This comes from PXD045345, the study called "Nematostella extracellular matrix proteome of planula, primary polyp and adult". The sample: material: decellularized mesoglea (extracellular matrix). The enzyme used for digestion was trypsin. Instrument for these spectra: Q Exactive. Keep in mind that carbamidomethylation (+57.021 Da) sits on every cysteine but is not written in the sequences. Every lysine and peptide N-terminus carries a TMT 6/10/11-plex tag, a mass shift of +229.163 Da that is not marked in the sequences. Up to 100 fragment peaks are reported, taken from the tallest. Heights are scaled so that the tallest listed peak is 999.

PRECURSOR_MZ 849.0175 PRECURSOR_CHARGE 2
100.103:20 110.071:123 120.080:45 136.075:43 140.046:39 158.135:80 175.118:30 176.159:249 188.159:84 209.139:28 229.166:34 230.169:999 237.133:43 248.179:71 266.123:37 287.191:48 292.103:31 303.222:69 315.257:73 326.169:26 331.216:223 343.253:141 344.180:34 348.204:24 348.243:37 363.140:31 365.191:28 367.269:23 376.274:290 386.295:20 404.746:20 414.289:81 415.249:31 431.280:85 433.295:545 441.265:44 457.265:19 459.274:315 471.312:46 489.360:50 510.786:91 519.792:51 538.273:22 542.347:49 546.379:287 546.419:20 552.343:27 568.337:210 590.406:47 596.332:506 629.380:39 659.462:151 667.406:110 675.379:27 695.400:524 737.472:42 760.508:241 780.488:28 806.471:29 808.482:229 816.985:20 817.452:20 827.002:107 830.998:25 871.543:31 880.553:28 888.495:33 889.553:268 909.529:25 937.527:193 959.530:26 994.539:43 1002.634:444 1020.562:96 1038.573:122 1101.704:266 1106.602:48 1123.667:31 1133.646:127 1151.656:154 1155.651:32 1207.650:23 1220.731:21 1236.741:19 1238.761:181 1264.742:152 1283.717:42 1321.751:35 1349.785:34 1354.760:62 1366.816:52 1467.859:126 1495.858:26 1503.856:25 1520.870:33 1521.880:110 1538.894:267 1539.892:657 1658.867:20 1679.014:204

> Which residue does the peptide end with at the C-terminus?
K (lysine).

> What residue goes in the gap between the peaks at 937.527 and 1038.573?
Delta = 101.046; match: threonine (T) (residue mass 101.048).

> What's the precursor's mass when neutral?
The value is 1696.020 Da, the product of (m/z − 1.00728) and 2.

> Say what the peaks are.
376.274 y1, 433.295 y2, 546.379 y3, 659.462 y4, 760.508 y5, 889.553 y6, 1002.634 y7, 1101.704 y8, 1238.761 y9, 1366.816 y10, 331.216 b1, 459.274 b2, 596.332 b3, 695.400 b4, 808.482 b5, 404.746 b5²⁺, 937.527 b6, 1038.573 b7, 519.792 b7²⁺, 1151.656 b8, 1264.742 b9, 1321.751 b10, 871.543 y6-H2O, 542.347 y8-H2O²⁺, 1349.785 y10-NH3, 441.265 b2-H2O, 1020.562 b7-H2O, 510.786 b7-H2O²⁺, 1133.646 b8-H2O, 303.222 a1, 431.280 a2, 568.337 a3, 667.406 a4, 780.488 a5, 909.529 a6, 1123.667 a8, 1236.741 a9, 209.139 internal HV-CO, 237.133 internal HV, 266.123 internal QH, 326.169 internal IET-H2O, 344.180 internal IET, 365.191 internal QHV, 457.265 internal IETL, 110.071 immonium H, 230.169 whole tag

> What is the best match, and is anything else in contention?
TQHVIETLIGK, probability 0.99